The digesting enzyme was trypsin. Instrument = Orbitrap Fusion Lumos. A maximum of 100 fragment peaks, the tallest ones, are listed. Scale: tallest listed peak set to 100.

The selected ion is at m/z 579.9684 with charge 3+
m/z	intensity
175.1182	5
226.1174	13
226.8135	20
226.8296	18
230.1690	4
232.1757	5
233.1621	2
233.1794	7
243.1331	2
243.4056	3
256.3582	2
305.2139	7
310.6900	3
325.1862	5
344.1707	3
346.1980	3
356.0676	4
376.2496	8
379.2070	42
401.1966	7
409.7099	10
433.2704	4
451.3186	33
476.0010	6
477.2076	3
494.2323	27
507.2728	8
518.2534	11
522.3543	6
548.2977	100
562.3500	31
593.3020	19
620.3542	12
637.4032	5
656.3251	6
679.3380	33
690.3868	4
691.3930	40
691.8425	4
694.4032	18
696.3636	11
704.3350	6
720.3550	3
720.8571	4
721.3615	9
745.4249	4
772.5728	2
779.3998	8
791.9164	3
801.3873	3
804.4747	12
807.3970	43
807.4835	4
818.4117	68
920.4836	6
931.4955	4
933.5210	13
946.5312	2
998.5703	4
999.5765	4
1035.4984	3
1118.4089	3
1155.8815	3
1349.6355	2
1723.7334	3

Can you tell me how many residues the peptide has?
Its length is 13 residues.

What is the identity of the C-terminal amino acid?
Arginine, symbol R.

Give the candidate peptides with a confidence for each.
(+304.21)-AGDMQLPQVN(+0.98)GFR
Match probability: 99%

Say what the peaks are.
b3 548.30
y7 818.41
b5 807.40
y3 379.21
b4 679.34
y4 494.23
y5 593.30
internal PQ 226.12
y7++ 409.71
y6 721.36
a5 779.40
b1 376.25
y7-NH3++ 401.20
tag ion 305.21
y6-NH3 704.34
b6 920.48
internal PQV 325.19
y1 175.12
b2 433.27
y8 931.50
y4-NH3 477.21
y7-NH3 801.39

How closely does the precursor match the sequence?
Theoretical m/z 579.9686; mass error -0.4 ppm.

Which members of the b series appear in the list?
b1, b2, b3, b4, b5 and b6.